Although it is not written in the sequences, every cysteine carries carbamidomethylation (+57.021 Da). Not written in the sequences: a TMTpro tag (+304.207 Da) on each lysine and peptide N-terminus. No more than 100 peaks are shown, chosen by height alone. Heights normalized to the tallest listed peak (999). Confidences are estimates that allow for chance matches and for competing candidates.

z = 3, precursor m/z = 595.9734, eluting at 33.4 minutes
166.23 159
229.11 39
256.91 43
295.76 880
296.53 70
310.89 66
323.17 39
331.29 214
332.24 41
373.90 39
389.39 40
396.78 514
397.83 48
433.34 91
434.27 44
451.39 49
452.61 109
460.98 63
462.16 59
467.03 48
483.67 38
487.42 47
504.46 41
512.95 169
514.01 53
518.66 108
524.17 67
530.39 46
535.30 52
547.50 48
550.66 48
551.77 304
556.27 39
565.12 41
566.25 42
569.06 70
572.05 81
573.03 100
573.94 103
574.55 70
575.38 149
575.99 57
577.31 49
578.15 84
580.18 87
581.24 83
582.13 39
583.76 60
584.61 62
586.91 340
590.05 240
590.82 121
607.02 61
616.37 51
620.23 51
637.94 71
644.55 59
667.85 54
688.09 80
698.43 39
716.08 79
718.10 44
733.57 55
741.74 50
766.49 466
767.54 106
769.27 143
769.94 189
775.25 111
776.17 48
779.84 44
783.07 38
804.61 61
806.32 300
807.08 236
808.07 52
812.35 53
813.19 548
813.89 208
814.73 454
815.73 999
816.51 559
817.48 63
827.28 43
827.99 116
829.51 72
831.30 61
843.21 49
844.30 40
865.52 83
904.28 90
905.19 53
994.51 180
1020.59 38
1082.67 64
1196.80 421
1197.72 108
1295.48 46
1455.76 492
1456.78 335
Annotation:
166.23 → y(2)^2+
295.76 → y(5)^2+
331.29 → y(2)
396.78 → y(7)^2+
433.34 → b(5)^2+
667.85 → y(12)^2+
766.49 → b(4)
767.54 → b(4) iso1
806.32 → b(12)^2+
865.52 → b(5)
994.51 → b(6)
1020.59 → y(9)
1196.80 → b(8)
1197.72 → b(8) iso1
1455.76 → b(11)
1456.78 → b(11) iso1
ID: FVSQVESDSGDRR
Probability: 99%
PTMs: only the fixed ones
Formula: C68[13C]7H121N21[15N]2O27
Calculated monoisotopic mass: 1784.8978 Da
Precursor mass error: +0.3 ppm
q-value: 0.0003
Protein's organism: Mus musculus
Precursor neutral mass: 1784.898 Da
Order not fixed by the main ion series: V2-Q4, S7-D8, S9-D11

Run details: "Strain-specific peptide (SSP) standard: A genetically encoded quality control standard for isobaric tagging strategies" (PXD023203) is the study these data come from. The origin of the sample is Mus musculus. Sample details: material: liver; mixed channels: liver from 8 mouse strains (129S1/SvImJ, A/J, C57BL/6J, CAST/EiJ, NOD/ShiLtJ, NZO/HlLtJ, PWK/PhJ, WSB/EiJ). The proteins were cleaved with trypsin. Spectra from Orbitrap Eclipse, fragmentation method CID. Fragment tolerance: 0.5 m/z.